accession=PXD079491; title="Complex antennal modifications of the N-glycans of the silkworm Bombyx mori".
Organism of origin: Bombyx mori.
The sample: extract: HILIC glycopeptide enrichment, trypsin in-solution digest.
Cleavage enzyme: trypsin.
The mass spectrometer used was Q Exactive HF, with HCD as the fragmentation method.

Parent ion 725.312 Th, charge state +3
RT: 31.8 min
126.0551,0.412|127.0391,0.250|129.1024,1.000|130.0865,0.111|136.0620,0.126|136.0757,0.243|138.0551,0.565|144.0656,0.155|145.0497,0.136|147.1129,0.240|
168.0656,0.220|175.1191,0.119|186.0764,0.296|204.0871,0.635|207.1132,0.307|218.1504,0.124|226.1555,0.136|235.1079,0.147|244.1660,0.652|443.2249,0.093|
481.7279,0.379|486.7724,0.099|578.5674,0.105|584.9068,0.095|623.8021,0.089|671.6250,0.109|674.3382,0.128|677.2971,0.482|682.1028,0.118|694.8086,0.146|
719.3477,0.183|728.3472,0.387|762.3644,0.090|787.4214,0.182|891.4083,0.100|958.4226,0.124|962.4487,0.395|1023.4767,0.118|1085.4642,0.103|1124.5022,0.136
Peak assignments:
147.1129 → y1
218.1504 → y2
762.3644 → y7
891.4083 → y8
677.2971 → y20+++
129.1024 → y1-H2O
130.0865 → y1-NH3
Best candidate: SGPGSNNTATN[Deamidated]GSHEGQETEAK
Estimated confidence: tentative, 45%
Alternative assignments: n/a